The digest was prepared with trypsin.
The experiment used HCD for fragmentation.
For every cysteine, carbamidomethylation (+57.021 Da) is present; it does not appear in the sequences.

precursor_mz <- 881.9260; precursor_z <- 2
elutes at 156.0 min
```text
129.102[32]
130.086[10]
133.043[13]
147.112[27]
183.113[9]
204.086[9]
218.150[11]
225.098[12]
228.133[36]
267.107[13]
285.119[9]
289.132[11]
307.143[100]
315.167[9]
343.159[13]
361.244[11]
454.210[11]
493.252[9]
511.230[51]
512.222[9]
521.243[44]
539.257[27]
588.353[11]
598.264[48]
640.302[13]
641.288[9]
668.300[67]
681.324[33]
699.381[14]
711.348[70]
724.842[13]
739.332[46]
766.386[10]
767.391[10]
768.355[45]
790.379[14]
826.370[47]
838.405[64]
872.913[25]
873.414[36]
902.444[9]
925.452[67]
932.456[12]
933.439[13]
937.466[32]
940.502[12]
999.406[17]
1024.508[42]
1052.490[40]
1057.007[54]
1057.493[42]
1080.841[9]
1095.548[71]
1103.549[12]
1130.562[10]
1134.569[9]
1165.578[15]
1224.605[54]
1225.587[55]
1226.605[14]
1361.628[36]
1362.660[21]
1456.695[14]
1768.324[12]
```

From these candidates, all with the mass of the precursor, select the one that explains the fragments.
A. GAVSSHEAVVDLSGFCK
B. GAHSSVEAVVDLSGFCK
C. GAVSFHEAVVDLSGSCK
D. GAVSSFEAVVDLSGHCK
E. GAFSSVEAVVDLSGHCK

Best fit: A
The b and y ion matches total 25 for A, 19 for B, 7 for C, 9 for D and 3 for E.

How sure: near certain
Assignments: 147.112 is y1 +K | 307.143 is y2 +C | 454.210 is y3 +F | 511.230 is y4 +G | 598.264 is y5 +S | 711.348 is y6 +L | 826.370 is y7 +D | 925.452 is y8 +V | 1024.508 is y9 +V | 1095.548 is y10 +A | 1224.605 is y11 +E | 1361.628 is y12 +H | 681.324 is y12^2 | 724.842 is y13^2 +S | 768.355 is y14^2 +S | 228.133 is b3 +GAV | 315.167 is b4 +S | 539.257 is b6 +SH | 668.300 is b7 +E | 739.332 is b8 +A | 838.405 is b9 +V | 937.466 is b10 +V | 1052.490 is b11 +D | 1165.578 is b12 +L | 1456.695 is b15 +SGF | 129.102 is y1-18 | 130.086 is y1-17 | 289.132 is y2-18 | 521.243 is b6-18 | 640.302 is a7 | 872.913 is precursor-18^2 | 873.414 is precursor-17^2 | 225.098 is int. SH | 267.107 is int. HE | 133.043 is imm C(cam)